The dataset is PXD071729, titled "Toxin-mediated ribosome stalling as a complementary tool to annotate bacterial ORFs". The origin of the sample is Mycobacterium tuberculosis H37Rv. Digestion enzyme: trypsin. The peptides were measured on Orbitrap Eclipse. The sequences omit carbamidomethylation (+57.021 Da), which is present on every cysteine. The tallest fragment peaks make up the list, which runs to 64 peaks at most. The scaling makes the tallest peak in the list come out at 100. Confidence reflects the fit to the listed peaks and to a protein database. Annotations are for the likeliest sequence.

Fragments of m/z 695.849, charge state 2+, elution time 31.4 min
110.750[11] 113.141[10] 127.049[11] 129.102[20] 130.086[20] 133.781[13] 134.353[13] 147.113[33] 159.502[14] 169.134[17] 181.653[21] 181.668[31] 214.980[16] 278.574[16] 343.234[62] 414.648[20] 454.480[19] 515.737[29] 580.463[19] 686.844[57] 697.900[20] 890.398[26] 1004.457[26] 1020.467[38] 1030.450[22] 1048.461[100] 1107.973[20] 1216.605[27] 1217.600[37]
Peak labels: 1048.461 is b(9), 343.234 is y(3), 686.844 is precursor-H2O^2, 1020.467 is a(9), 147.113 is y(1), 515.737 is b(9)-H2O^2, 890.398 is b(7), 1030.450 is b(9)-H2O, 130.086 is y(1)-NH3, 129.102 is y(1)-H2O
Shortlist:
  RPNQCYAGTPVK: 90%
Modifications: only the fixed ones
Molecular formula: C59H95N19O18S
Share of listed intensity explained: 53%
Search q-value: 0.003
Source protein: Alpha/beta hydrolase (Rv0272c, P95229)
Location: 264-275
Protein's organism: Mycobacterium tuberculosis
Residues whose order the peaks leave open: R1-A7, G8-T9, P10-V11